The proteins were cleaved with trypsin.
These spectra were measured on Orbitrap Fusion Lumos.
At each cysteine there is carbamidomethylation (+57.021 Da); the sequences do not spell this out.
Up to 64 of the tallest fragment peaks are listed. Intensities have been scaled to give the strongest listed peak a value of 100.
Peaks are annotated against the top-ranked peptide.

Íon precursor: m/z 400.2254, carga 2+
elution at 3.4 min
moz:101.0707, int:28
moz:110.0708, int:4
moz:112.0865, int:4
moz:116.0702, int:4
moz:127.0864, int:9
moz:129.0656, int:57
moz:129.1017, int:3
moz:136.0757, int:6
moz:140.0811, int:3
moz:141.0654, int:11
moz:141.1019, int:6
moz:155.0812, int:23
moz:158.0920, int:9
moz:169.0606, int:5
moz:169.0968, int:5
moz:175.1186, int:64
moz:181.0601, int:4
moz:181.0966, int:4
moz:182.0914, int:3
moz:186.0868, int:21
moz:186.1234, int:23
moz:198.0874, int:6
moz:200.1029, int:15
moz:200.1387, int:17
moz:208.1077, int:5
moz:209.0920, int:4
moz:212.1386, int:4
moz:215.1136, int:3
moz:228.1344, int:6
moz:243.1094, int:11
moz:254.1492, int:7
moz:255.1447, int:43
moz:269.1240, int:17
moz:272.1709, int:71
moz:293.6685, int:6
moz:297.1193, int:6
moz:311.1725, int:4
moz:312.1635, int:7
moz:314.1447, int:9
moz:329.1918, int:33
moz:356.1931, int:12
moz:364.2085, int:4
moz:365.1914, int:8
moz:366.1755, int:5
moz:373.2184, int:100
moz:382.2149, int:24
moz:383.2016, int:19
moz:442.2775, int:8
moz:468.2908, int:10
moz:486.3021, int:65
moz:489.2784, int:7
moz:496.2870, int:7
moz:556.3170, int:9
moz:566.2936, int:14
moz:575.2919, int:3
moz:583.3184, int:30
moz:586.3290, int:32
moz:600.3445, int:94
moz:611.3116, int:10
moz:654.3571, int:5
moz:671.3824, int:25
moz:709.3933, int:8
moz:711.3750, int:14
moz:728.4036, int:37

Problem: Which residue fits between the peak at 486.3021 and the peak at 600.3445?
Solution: The gap is 114.0424, which matches asparagine (N), residue mass 114.0429.

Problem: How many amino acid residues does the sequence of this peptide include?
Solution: Number of residues: 8.

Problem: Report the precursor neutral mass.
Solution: That works out to 798.436 Da: (m/z − 1.00728) × 2.

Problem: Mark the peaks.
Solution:
| m/z | ion |
|---|---|
| 101.0707 | a2+ |
| 112.0865 | R-NH3 immonium |
| 129.0656 | b2+ |
| 158.0920 | y1-NH3+ |
| 175.1186 | y1+ |
| 182.0914 | b3-H2O+ |
| 186.0868 | internal-AN |
| 200.1029 | b3+ |
| 200.1387 | internal-NI-CO |
| 228.1344 | internal-NI |
| 243.1094 | internal-GAN |
| 255.1447 | y2-NH3+ |
| 272.1709 | y2+ |
| 297.1193 | b4-NH3+ |
| 314.1447 | b4+ |
| 356.1931 | y3-NH3+ |
| 373.2184 | y3+ |
| 468.2908 | y4-H2O+ |
| 486.3021 | y4+ |
| 583.3184 | y5-NH3+ |
| 600.3445 | y5+ |
| 654.3571 | y6-NH3+ |
| 671.3824 | y6+ |
| 711.3750 | y7-NH3+ |
| 728.4036 | y7+ |

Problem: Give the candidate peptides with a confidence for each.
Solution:
- AGANITPR (0.99)

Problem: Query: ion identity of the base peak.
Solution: m/z 373.2184 is identified as y3+, representing the last 3 residues (TPR), charge 1+.